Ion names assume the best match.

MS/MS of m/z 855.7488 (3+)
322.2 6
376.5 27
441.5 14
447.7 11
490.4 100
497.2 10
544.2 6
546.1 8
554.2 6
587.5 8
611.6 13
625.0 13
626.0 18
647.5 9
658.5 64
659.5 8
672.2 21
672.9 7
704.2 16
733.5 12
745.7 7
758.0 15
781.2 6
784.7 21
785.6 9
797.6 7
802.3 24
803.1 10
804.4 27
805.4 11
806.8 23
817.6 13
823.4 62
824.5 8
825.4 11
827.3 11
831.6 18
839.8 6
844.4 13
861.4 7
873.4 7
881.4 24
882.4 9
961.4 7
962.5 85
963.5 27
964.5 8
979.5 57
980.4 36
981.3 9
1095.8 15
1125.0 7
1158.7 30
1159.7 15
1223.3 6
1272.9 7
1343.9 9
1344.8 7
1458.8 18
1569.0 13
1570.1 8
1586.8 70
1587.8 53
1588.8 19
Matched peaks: 658.5 y4+; 825.4 y5+ +S(+79.97); 979.5 y7+ +PG; 490.4 y7++; 647.5 y10++ +ADQ; 802.3 y13++ +PVN; 733.5 b5+; 804.4 b6+ +A; 861.4 b7+ +G; 962.5 b8+ +T; 1158.7 b10+ +PV; 1272.9 b11+ +N; 1458.8 b13+ +AD; 1586.8 b14+ +Q; 1095.8 b20++; 441.5 y7-H3PO4++; 881.4 y15++ or y7-H3PO4+; 823.4 precursor-H3PO4+++; 659.5 y4+ 13C; 805.4 b6+ 13C; 963.5 b8+ 13C; 980.4 y7+ 13C; 1159.7 b10+ 13C; 1587.8 b14+ 13C
Best candidate: (+229.16)-ESESAAGTPVNADQPGS(+79.97)PNAK(+229.16) (confidence 99%)
Chemical formula: C98[13C]8H172N27[15N]2O42P
Monoisotopic mass: 2564.2161 Da
Error: +3.3 ppm
Matched intensity: 64%
Bonds covered: 11 of 20
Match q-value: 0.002
Precursor neutral mass: 2564.225 Da
Stretches of unproven order: E1-A5, P9-V10, A12-D13, P15-G16, P18-A20

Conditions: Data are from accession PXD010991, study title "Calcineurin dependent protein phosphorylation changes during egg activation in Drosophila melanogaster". Sample origin: Drosophila melanogaster. Recorded for this sample: material: mature oocytes and activated unfertilized eggs (mixed in TMT set); extract: global proteome (high-pH reversed-phase fractions combined); mixed conditions: control and calcineurin-perturbed germline, oocyte and activated egg. For digestion, trypsin was used. Measured on Orbitrap Fusion. MS2 resolution: low (0.5 m/z tolerance).